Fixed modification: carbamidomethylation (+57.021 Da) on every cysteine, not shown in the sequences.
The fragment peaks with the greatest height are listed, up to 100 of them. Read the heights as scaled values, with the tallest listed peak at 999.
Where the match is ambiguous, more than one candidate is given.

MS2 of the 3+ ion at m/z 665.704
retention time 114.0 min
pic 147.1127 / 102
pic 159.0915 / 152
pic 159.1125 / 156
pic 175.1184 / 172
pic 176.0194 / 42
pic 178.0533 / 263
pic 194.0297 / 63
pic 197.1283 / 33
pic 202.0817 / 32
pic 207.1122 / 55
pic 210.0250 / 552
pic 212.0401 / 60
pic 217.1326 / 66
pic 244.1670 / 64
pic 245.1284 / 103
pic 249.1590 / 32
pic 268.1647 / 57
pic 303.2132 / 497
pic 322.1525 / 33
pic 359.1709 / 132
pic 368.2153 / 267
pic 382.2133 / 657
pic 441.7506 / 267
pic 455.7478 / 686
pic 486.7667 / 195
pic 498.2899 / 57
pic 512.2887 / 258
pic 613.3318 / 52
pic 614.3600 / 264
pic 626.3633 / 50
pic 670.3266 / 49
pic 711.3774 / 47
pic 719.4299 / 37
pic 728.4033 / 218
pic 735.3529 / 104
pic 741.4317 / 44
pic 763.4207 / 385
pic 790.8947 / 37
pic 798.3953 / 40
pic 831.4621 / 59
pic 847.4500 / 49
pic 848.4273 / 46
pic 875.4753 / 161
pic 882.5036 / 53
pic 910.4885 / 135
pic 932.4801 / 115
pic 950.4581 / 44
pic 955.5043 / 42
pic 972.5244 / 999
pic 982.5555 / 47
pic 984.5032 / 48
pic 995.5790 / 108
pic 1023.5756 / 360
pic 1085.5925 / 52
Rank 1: AGIREVHFLPFNPVDKR - almost certain
Modified residues: none
Elemental formula: C92H143N27O23
Monoisotopic mass: 1994.0850 Da
Matched intensity: 64%
Bond coverage: 9 of 16
Neutral mass: 1994.090 Da
Assignments: 175.1184 -> y1, 197.1283 -> internal PV, 217.1326 -> internal PF-CO, 245.1284 -> internal PF, 303.2132 -> y2, 359.1709 -> internal PFN, 382.2133 -> b7++, 455.7478 -> b8++, 486.7667 -> y8++, 512.2887 -> b9++, 614.3600 -> y5, 626.3633 -> b6, 711.3774 -> y6-NH3, 728.4033 -> y6, 763.4207 -> b7, 875.4753 -> y7, 910.4885 -> b8, 955.5043 -> y8-NH3, 972.5244 -> y8, 995.5790 -> a9, 1023.5756 -> b9

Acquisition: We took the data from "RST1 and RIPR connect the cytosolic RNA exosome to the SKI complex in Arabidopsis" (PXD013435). Species of origin: Arabidopsis thaliana. Sample details: strain: Col-0; material: flower buds. Protease for the digest: trypsin. Source instrument: Q Exactive.